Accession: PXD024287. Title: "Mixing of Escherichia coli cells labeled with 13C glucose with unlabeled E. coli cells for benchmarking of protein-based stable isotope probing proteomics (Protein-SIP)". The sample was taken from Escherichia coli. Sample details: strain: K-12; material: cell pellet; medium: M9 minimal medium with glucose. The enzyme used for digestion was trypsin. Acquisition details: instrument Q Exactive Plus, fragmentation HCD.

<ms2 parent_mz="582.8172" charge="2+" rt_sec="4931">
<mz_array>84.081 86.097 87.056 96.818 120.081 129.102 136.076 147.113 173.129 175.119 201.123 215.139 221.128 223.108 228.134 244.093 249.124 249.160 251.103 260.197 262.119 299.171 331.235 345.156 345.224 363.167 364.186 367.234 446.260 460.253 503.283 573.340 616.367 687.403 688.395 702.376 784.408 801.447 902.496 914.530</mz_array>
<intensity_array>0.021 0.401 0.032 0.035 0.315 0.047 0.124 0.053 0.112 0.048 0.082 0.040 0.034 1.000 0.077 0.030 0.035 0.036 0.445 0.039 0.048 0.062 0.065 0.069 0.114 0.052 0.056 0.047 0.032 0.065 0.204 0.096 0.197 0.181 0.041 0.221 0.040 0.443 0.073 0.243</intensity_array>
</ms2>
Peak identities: 147.113 (y1 +K); 260.197 (y2 +L); 331.235 (y3 +A); 446.260 (y4 +D); 503.283 (y5 +G); 616.367 (y6 +L); 687.403 (y7 +A); 801.447 (y8 +N); 914.530 (y9 +L); 251.103 (b2 +SY); 364.186 (b3 +L); 129.102 (y1-18); 223.108 (a2); 228.134 (internal-LN); 244.093 (internal-GDA); 299.171 (internal-LNA); 84.081 (K-17 immonium); 86.097 (L/I immonium); 87.056 (N immonium); 136.076 (Y immonium)
Candidate sequences: {"SYLNALGDALK": "very high, 99%"}
Share of listed intensity explained: 70%
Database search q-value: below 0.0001
Protein match: Inner membrane protein YebE (yebE, P33218)
Species: Escherichia coli
Residues the ladder does not order: S1-Y2